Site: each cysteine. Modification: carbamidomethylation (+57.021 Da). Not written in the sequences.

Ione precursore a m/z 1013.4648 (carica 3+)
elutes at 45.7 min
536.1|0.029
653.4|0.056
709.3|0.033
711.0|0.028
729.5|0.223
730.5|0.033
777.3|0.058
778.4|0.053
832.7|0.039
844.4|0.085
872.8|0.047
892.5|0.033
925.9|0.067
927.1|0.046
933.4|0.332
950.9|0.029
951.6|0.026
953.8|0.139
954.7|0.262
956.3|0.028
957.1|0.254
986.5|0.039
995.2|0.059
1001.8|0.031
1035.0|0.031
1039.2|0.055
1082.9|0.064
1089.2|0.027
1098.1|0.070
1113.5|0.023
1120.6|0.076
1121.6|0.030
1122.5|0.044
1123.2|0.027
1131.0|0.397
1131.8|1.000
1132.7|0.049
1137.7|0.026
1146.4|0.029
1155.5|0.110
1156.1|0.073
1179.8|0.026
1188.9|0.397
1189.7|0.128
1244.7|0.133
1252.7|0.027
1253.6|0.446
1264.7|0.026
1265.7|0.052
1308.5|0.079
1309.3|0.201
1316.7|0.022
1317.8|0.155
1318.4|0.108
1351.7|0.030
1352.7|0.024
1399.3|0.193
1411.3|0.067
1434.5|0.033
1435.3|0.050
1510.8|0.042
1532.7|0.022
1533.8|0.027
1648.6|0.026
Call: GIAYQ(deam)EDPSGLGGENEDGKYIDPLADDAK
Estimated probability: 0.40
Runners-up: GIAYQEDPSGLGGEN(deam)EDGKYIDPLADDAK [0.05]
Measured neutral mass: 3037.373 Da
Fragment matches (first sequence): 653.4 is y12^2+; 711.0 is y13^2+; 729.5 is y7; 730.5 is y7 isotope; 832.7 is y15^2+; 844.4 is y8; 933.4 is y26^3+; 953.8 is y18^2+; 957.1 is y27^3+; 1039.2 is y20^2+; 1082.9 is y21^2+; 1098.1 is b21^2+; 1120.6 is y10; 1121.6 is y10 isotope; 1131.0 is y22^2+; 1155.5 is b22^2+; 1188.9 is y23^2+; 1317.8 is y25^2+; 1399.3 is y26^2+; 1411.3 is b27^2+

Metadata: Sample origin: Verticillium longisporum. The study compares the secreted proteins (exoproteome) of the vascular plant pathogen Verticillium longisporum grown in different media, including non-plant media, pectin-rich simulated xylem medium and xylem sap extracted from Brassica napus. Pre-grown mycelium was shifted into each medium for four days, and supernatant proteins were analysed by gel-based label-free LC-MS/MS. Recorded for this sample: strain: Vl43; material: culture supernatant (exoproteome); medium: simulated xylem medium; time: 4 days in test medium after 4 days pre-culture. The proteins had been digested by trypsin. Acquired on LTQ Orbitrap Velos with CID. The fragment scans are low resolution (about ±0.5 m/z).